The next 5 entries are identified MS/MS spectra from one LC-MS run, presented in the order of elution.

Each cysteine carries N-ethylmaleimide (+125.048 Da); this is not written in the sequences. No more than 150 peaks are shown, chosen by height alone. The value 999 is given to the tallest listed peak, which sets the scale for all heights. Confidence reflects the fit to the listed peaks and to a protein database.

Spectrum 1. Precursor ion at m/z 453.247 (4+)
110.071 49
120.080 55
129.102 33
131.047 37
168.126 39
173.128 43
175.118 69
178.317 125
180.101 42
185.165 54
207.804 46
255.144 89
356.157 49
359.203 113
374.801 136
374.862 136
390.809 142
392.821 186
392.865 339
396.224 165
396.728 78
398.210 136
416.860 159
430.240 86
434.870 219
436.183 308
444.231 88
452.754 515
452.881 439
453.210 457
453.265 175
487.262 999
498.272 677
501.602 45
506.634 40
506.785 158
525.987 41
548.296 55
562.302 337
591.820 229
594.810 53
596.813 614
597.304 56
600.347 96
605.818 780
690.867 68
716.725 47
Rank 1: RLRPAQSADQSLGASPR, high, 90%
Monoisotopic mass: 1808.9605 Da | Organism: Rhodotorula toruloides | Neutral mass: 1808.959 Da
Annotation: 487.26 y5; 605.82 b11++; 498.27 b9++; 596.81 b11-H2O++; 562.30 b10++; 359.20 y3; 600.35 y6; 255.14 y2-NH3; 430.24 y4; 175.12 y1; 690.87 b13++; 597.30 b11-NH3++

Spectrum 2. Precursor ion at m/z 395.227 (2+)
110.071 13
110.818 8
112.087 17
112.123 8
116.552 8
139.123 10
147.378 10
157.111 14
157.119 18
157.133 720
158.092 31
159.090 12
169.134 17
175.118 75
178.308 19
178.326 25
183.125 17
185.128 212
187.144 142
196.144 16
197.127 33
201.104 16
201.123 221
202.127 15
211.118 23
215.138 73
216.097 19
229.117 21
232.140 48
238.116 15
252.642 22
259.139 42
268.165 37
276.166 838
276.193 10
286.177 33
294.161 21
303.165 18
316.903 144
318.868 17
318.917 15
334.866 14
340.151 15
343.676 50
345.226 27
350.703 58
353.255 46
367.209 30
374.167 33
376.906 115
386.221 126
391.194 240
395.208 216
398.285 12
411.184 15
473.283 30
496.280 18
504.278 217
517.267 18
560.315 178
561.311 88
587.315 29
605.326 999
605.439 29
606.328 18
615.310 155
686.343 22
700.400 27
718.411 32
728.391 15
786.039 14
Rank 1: ALTLDTR, very high, 99%
Monoisotopic mass: 788.4392 Da | Neutral mass: 788.439 Da
Annotation: 605.33 y5; 276.17 y2; 157.13 a2; 391.19 y3; 201.12 int LD-CO; 504.28 y4; 185.13 b2; 187.14 int LT-CO; 386.22 prec-H2O++; 175.12 y1; 215.14 int LT; 350.70 y6-H2O++; 259.14 y2-NH3; 268.17 b3-H2O; 374.17 y3-NH3; 197.13 int LT-H2O; 286.18 b3; 718.41 y6; 158.09 y1-NH3; 587.32 y5-H2O; 700.40 y6-H2O; 252.64 y4++; 294.16 y5-H2O++; 229.12 int LD; 496.28 b5-H2O; 606.33 y5 iso1; 303.17 y5++; 112.09 immonium R-NH3; 202.13 int LD-CO iso1

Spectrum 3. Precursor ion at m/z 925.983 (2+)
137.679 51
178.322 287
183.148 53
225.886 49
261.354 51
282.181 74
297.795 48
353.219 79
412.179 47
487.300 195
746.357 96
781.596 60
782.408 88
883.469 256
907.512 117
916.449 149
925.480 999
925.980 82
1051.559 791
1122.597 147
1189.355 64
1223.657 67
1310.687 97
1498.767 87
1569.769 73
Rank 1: APIASTSTAPAPPSDAQLR, high, 90%
Monoisotopic mass: 1849.9534 Da | Neutral mass: 1849.951 Da
Annotation: 1051.56 y10; 883.47 y8; 487.30 y4; 1122.60 y11; 1310.69 y13; 782.41 b9-H2O; 1498.77 y15; 353.22 b4; 282.18 b3; 1569.77 y16; 1223.66 y12

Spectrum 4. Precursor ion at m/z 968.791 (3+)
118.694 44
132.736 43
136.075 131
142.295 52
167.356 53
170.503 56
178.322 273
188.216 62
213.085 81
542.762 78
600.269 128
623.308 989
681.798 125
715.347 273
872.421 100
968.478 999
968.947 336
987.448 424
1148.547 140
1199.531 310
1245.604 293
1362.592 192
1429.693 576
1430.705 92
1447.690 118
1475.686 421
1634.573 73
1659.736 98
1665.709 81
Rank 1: RATVTGGNDDPDYLPSPPSAAQGASSSSAK, high, 90%
Monoisotopic mass: 2903.3533 Da | Organism: Rhodotorula toruloides | Neutral mass: 2903.351 Da
Annotation: 623.31 y14++; 1429.69 y16; 987.45 b10; 1475.69 b14; 1199.53 b12; 1245.60 y14; 715.35 y16++; 1362.59 b13; 1148.55 y13; 136.08 immonium Y; 600.27 b12++; 681.80 b13++; 1447.69 a14; 872.42 b9; 1659.74 b16; 1430.71 y16 iso1; 213.09 int DP; 542.76 b11++

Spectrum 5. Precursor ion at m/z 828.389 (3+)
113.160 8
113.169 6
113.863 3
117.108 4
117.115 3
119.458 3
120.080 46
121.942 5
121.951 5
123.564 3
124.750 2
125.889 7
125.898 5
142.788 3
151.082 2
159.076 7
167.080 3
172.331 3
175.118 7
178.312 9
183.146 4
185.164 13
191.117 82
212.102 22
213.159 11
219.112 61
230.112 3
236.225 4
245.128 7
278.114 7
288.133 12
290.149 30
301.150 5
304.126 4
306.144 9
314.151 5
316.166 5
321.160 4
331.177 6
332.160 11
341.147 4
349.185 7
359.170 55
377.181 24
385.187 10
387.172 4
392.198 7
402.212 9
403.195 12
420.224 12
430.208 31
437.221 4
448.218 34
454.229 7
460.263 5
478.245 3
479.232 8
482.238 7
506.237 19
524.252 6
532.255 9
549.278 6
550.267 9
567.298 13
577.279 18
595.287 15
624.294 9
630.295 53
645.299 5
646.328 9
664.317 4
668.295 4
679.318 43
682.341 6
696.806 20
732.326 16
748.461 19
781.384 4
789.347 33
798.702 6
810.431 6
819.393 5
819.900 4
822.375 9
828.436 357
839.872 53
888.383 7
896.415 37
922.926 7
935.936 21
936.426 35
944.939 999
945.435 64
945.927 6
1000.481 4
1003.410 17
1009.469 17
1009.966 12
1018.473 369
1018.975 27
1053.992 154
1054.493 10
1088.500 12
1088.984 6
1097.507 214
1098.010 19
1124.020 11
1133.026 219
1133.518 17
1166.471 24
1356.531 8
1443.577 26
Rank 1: AFASAFPLTNAGGSGSGQSEGERER, high, 90%
Monoisotopic mass: 2482.1473 Da | Neutral mass: 2482.145 Da
Annotation: 944.94 y19++; 1018.47 y20++; 1133.03 y23++; 1097.51 y22++; 1053.99 y21++; 191.12 a2; 945.44 y19++ iso1; 219.11 b2; 359.17 b4-H2O; 839.87 y17++; 120.08 immonium F; 896.42 y18++; 936.43 y19-NH3++; 448.22 b5; 789.35 y16++; 430.21 b5-H2O; 290.15 b3; 1018.98 y20++ iso1; 377.18 b4; 212.10 int ASA-H2O; 935.94 y19-H2O++; 696.81 y14++; 1098.01 y22++ iso1; 577.28 b6-H2O; 1009.47 y20-H2O++; 732.33 y15++; 595.29 b6; 288.13 int FAS-H2O; 1088.50 y22-H2O++; 403.20 int SAFP; 420.22 a5; 1009.97 y20-H2O++ iso1; 1124.02 y23-H2O++; 1054.49 y21++ iso1; 646.33 y5; 306.14 int FAS; 159.08 int AS; 175.12 y1; 349.19 a4; 245.13 int FP; 460.26 y3; 316.17 int AFP; 668.30 y13++; 230.11 int ASA

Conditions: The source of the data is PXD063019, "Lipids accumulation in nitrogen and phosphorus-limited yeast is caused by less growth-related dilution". Species in the dataset: Yarrowia lipolytica and Rhodotorula toruloides. Experimental condition: strain: IFO0880; material: cells; method: label-free data-dependent acquisition, Orbitrap Fusion Lumos. The proteins were cleaved with trypsin. Tandem mass spectra were obtained by HCD.